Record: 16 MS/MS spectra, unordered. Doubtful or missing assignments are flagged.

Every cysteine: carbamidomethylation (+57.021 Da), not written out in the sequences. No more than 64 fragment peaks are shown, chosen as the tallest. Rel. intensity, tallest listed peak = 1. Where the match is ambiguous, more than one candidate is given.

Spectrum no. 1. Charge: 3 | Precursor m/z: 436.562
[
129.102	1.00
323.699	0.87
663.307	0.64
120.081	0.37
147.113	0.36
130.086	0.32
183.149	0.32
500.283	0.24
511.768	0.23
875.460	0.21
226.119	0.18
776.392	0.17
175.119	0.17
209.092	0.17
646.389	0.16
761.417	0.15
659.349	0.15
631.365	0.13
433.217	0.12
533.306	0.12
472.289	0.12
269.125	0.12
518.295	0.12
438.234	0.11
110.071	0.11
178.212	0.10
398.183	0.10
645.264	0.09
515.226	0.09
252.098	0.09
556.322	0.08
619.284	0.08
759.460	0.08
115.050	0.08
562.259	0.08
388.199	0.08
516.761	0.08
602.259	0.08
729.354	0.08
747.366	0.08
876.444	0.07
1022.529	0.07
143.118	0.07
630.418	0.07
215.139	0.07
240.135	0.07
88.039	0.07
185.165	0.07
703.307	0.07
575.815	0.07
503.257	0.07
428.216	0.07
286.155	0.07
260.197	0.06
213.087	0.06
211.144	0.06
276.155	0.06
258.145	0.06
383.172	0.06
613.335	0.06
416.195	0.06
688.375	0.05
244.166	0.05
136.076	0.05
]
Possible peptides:
  [+42.0106]-N[+0.9840]KFNDIRTEK - 0.85
Modified residues: acetylation on the N-terminus and deamidation on N1 | Bond coverage: 8 of 9 | Measured neutral mass: 1306.664 Da | Stretches of unproven order: R7-T8
Marked peaks: 147.11 (y1); 276.16 (y2); 533.31 (y4); 646.39 (y5); 323.70 (y5^2); 761.42 (y6); 875.46 (y7); 438.23 (y7^2); 1022.53 (y8); 511.77 (y8^2); 575.82 (y9^2); 516.76 (b8^2); 129.10 (y1-H2O); 130.09 (y1-NH3); 503.26 (y8-NH3^2); 258.15 (a2); 500.28 (int IRTE); 88.04 (imm(D)); 120.08 (imm(F))

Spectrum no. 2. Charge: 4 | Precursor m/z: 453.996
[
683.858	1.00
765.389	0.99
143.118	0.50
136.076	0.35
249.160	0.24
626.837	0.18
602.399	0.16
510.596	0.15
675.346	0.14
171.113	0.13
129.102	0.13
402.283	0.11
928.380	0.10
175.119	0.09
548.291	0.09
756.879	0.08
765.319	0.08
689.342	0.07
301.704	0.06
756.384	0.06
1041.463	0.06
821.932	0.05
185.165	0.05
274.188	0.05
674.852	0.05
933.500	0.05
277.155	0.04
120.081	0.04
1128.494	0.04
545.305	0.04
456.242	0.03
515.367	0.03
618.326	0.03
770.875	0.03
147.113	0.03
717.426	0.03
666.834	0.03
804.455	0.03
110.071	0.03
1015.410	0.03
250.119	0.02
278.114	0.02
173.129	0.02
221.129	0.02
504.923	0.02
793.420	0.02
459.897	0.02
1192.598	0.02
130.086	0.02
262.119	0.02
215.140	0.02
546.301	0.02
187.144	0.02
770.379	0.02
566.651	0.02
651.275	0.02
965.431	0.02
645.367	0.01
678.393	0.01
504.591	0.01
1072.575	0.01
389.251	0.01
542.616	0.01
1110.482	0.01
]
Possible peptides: unassigned
Measured neutral mass: 1811.955 Da

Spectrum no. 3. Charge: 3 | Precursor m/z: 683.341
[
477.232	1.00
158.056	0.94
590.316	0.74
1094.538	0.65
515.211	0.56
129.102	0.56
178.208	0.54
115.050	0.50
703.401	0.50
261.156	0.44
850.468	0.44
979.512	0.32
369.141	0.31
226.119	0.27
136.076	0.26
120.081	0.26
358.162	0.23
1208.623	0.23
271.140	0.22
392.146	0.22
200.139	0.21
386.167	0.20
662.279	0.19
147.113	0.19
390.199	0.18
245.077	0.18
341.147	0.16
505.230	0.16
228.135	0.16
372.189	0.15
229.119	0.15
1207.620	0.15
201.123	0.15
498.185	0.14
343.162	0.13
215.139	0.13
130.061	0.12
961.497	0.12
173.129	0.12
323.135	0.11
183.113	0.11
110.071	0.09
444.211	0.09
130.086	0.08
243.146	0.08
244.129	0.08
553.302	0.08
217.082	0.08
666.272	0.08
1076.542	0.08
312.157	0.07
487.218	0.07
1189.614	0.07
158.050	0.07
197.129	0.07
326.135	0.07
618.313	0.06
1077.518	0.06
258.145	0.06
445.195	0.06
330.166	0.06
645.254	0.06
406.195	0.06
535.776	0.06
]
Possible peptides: unknown
Measured neutral mass: 2047.001 Da

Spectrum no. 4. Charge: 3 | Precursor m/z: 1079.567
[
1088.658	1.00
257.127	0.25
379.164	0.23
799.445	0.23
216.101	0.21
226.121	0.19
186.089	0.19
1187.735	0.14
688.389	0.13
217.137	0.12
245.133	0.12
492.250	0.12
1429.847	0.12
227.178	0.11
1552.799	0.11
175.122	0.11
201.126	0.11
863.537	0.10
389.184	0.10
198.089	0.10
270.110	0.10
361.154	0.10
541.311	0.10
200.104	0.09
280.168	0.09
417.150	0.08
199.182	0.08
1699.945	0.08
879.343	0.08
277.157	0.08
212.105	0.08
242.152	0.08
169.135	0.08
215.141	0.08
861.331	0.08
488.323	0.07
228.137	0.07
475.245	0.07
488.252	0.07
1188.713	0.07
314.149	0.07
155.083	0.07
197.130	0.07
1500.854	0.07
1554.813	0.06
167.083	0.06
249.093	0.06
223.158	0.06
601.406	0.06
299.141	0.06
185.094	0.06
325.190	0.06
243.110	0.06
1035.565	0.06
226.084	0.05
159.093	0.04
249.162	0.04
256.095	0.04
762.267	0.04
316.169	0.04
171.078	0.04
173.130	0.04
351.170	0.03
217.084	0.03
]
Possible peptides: not identified
Measured neutral mass: 3235.679 Da

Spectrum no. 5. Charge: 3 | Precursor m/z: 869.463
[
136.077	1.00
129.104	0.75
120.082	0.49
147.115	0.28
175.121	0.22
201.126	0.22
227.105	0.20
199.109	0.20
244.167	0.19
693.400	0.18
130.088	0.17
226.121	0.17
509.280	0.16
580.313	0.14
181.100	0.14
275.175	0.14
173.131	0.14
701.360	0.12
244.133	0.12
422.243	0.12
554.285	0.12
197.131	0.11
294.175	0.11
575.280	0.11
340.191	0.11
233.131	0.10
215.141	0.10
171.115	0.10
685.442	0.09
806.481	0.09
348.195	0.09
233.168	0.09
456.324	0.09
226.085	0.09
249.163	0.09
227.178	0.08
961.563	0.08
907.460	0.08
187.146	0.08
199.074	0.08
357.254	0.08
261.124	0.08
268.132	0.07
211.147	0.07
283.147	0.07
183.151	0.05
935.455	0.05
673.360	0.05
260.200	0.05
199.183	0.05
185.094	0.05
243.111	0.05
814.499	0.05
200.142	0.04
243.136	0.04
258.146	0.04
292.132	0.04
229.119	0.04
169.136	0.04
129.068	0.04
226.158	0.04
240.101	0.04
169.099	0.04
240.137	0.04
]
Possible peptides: no peptide assigned
Measured neutral mass: 2605.367 Da

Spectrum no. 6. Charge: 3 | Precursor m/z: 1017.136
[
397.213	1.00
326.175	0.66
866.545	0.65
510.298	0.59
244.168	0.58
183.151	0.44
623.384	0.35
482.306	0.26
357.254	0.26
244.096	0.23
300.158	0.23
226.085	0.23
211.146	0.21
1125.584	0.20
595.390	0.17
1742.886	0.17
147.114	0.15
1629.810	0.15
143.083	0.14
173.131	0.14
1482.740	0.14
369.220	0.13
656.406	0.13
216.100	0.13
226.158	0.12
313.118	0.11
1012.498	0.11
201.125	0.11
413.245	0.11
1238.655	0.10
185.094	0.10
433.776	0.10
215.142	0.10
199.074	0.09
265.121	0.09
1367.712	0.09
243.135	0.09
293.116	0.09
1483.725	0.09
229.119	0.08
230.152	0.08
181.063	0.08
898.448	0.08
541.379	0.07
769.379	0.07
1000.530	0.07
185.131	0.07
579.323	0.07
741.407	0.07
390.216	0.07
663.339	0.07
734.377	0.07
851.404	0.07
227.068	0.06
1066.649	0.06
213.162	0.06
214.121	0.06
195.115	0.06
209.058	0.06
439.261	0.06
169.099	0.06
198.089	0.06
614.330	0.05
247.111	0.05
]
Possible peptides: unassigned
Measured neutral mass: 3048.386 Da

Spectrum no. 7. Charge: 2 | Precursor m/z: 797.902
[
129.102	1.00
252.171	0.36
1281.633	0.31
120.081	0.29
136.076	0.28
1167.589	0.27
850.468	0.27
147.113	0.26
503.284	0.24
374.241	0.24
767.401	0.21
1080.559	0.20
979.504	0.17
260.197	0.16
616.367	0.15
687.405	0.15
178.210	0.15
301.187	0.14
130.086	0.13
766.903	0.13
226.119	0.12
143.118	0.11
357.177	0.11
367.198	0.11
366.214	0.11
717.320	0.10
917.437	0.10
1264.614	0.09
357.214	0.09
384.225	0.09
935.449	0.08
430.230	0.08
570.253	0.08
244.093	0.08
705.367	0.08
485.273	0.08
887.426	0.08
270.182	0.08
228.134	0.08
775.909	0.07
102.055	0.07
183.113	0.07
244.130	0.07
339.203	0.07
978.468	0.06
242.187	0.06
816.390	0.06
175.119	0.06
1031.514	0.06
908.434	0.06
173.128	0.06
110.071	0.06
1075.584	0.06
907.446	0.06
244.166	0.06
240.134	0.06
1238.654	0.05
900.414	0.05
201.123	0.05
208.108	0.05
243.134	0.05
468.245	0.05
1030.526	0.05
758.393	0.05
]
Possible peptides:
  TLNN[+0.9840]TATFN[+0.9840]LENIK - 0.55
  TLN[+0.9840]NTATFN[+0.9840]LENIK - 0.45
Positional isomers that this scan does not fully resolve.
Measured neutral mass: 1593.789 Da
Marked peaks, taking the likeliest candidate: 147.11 (y1); 260.20 (y2); 374.24 (y3); 503.28 (y4); 616.37 (y5); 979.50 (y8); 129.10 (y1-H2O); 130.09 (y1-NH3); 242.19 (y2-H2O); 357.21 (y3-NH3); 485.27 (y4-H2O); 301.19 (a3); 357.18 (int LEN); 102.06 (imm(E)); 120.08 (imm(F))

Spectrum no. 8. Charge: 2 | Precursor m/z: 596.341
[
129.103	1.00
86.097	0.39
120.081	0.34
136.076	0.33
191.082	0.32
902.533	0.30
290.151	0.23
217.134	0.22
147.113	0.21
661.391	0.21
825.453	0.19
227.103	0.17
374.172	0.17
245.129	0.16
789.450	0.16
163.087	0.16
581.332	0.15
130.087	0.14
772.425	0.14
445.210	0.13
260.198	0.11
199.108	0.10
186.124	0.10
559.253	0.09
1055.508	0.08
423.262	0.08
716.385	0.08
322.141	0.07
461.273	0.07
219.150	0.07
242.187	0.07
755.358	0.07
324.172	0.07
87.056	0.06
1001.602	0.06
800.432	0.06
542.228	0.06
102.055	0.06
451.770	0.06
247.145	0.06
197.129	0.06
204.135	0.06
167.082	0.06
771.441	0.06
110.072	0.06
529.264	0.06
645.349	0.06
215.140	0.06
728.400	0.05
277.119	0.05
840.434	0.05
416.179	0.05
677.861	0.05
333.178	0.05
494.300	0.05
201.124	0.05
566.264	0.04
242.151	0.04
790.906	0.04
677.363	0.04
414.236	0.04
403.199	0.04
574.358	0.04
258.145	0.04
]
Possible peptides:
  [+42.0106]-FVLQSLKEGK via the M+1 peak - 0.90
Modified residues: acetylation on the N-terminus | Bond coverage: 9 of 9 | Measured neutral mass: 1190.667 Da (M+1 peak) | Stretches of unproven order: none
Marked peaks: 147.11 (y1); 204.14 (y2); 333.18 (y3); 461.27 (y4); 574.36 (y5); 661.39 (y6); 789.45 (y7); 902.53 (y8); 451.77 (y8^2); 1001.60 (y9); 129.10 (y1-H2O); 130.09 (y1-NH3); 186.12 (y2-H2O); 771.44 (y7-H2O); 772.43 (y7-NH3); 86.10 (imm(L/I)); 102.06 (imm(E)); 120.08 (imm(F))

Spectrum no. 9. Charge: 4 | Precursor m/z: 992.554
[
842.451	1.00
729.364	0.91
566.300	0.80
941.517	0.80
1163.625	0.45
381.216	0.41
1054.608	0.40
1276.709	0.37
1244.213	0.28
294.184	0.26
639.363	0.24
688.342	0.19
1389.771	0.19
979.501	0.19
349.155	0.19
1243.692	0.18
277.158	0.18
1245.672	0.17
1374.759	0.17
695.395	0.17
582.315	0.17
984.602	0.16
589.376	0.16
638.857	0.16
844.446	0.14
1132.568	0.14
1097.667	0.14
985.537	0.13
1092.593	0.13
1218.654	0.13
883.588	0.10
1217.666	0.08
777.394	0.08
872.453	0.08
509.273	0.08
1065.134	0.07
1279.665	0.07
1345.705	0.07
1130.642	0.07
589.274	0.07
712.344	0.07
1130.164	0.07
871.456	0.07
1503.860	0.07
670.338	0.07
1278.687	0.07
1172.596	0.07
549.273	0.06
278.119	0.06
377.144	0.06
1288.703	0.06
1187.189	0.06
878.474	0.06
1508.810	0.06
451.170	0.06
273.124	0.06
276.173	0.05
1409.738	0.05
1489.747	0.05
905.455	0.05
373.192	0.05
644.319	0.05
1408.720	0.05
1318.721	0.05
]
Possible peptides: no peptide assigned
Measured neutral mass: 3966.187 Da

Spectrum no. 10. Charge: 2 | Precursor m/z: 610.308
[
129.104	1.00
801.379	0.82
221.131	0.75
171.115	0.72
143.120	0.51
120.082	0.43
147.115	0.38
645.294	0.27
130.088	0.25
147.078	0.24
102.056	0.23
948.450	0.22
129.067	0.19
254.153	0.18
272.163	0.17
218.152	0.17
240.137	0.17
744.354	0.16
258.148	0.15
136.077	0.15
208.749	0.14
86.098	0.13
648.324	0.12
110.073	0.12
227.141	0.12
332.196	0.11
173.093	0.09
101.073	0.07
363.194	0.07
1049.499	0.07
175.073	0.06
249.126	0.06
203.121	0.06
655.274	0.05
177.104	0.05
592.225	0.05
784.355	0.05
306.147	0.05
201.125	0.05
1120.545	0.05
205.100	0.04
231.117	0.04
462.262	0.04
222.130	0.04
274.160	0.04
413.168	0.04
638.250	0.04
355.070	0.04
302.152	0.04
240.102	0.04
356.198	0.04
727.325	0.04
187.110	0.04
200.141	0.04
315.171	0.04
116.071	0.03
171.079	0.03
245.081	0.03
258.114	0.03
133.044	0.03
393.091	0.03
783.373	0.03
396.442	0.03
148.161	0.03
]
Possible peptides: not identified
Measured neutral mass: 1218.601 Da

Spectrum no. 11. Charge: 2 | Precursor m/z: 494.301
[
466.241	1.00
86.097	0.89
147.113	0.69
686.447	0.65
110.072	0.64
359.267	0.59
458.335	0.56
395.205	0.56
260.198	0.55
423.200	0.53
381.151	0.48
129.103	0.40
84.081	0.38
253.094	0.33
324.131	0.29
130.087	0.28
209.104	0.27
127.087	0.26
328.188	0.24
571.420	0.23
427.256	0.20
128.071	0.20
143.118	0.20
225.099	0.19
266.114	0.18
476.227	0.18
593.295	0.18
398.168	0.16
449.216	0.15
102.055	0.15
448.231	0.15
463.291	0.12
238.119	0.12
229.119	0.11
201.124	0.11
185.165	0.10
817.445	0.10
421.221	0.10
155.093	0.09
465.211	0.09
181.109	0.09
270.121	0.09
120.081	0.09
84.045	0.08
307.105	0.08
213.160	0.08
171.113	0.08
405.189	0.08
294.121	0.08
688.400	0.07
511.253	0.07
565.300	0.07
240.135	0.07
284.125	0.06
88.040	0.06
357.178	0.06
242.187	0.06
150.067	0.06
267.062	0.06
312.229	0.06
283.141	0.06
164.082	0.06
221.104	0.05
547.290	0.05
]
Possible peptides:
  [+42.0106]-EKDLVVIK via the M+2 peak - 0.90
Modified residues: acetylation on the N-terminus | Bond coverage: 6 of 7 | Measured neutral mass: 986.587 Da (M+2 peak) | Stretches of unproven order: E1-K2
Marked peaks: 147.11 (y1); 260.20 (y2); 359.27 (y3); 458.34 (y4); 571.42 (y5); 686.45 (y6); 129.10 (y1-H2O); 130.09 (y1-NH3); 242.19 (y2-H2O); 312.23 (int LVV); 328.19 (int DLV); 427.26 (int DLVV); 84.05 (imm(E-H2O)); 84.08 (imm(K-NH3)); 86.10 (imm(L/I)); 88.04 (imm(D)); 102.06 (imm(E))

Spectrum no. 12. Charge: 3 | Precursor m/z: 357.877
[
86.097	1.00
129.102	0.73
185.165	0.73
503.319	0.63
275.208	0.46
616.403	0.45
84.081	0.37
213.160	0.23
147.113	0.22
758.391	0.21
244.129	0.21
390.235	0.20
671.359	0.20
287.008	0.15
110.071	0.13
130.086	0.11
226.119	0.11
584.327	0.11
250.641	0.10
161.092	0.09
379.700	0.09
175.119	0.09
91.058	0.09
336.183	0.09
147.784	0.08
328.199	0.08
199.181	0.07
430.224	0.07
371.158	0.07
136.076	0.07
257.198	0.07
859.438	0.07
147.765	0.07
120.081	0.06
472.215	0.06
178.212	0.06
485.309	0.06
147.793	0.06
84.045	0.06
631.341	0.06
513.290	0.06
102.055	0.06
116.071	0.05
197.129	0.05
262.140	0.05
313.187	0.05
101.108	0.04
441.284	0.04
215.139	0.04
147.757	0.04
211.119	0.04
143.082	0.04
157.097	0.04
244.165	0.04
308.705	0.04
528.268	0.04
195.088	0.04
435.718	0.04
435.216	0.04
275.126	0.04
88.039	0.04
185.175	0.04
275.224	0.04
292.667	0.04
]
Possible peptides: none found
Measured neutral mass: 1070.609 Da

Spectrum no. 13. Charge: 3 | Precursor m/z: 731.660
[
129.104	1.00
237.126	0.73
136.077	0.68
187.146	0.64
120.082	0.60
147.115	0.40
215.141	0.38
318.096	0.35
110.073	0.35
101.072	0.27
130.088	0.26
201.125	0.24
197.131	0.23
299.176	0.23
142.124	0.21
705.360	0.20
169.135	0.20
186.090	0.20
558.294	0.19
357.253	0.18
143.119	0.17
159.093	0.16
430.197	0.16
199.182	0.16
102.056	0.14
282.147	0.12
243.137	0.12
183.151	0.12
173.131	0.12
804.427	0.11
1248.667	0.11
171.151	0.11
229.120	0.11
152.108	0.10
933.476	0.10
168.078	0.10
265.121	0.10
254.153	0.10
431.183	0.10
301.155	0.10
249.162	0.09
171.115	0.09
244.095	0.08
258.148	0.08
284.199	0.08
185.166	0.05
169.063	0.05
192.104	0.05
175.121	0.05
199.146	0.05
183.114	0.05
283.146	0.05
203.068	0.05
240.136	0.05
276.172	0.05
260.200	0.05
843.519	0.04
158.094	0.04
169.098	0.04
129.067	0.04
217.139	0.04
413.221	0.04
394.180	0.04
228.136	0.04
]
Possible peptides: no peptide assigned
Measured neutral mass: 2191.958 Da

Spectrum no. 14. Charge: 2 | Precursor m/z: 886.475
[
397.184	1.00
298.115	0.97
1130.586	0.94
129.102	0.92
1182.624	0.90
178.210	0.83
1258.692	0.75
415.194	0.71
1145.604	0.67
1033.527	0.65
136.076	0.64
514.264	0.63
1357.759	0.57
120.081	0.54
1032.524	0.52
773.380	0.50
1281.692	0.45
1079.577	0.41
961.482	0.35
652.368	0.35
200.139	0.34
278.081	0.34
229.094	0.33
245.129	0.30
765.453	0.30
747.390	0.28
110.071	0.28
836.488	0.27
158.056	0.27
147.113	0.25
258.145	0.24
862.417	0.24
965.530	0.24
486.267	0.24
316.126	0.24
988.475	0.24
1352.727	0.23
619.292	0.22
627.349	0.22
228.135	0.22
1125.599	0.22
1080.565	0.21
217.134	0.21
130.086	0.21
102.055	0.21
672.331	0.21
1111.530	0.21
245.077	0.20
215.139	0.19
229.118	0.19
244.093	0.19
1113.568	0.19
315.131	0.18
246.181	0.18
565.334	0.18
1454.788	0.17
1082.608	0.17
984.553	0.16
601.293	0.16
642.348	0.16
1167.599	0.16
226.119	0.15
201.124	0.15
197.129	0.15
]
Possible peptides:
  [+42.0106]-N[+0.9840]ASVVILAVDKDIDEK - 0.90
Modified residues: acetylation on the N-terminus and deamidation on N1 | Bond coverage: 9 of 15 | Measured neutral mass: 1770.935 Da | Stretches of unproven order: N1-V4, D12-E15
Marked peaks: 147.11 (y1); 619.29 (y5); 747.39 (y6); 862.42 (y7); 961.48 (y8); 1032.52 (y9); 1145.60 (y10); 1258.69 (y11); 1357.76 (y12); 129.10 (y1-H2O); 130.09 (y1-NH3); 258.15 (y2-H2O); 601.29 (y5-H2O); 102.06 (imm(E)); 1033.53 (y9 iso1)

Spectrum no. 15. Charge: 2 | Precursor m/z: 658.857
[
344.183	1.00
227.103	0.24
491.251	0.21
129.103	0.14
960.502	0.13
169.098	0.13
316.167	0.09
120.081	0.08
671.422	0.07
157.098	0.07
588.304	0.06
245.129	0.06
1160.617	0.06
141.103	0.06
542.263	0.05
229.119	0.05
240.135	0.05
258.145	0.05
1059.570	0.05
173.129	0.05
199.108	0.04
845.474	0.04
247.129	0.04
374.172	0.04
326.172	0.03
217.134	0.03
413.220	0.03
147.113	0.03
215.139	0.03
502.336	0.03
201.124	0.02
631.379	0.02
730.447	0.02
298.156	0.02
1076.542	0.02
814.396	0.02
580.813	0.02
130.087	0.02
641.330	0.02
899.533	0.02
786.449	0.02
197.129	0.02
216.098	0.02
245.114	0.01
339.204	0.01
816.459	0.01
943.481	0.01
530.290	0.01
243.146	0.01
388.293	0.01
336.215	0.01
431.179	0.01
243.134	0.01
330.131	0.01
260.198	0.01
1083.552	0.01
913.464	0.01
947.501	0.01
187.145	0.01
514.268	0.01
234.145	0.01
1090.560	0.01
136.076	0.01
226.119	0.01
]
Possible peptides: no reliable match
Measured neutral mass: 1315.699 Da

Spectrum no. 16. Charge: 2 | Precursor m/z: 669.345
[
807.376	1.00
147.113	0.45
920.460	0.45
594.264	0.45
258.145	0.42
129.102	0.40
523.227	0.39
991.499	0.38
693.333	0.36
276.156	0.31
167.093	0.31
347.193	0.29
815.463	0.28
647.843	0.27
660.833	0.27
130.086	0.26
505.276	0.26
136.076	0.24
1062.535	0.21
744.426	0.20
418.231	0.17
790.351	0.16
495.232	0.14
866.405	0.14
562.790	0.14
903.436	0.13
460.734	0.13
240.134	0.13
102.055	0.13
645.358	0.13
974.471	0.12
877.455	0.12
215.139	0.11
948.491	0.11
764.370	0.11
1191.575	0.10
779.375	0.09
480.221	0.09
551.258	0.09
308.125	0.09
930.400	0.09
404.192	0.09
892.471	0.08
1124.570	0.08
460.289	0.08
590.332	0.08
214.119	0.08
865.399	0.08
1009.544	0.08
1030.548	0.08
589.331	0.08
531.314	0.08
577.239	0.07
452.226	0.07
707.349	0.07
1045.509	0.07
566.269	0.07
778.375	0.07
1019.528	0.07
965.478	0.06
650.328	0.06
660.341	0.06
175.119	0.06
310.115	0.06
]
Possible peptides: none found
Measured neutral mass: 1336.675 Da

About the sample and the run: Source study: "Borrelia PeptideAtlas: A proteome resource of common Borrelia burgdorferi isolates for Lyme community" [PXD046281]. This one is from Borreliella burgdorferi.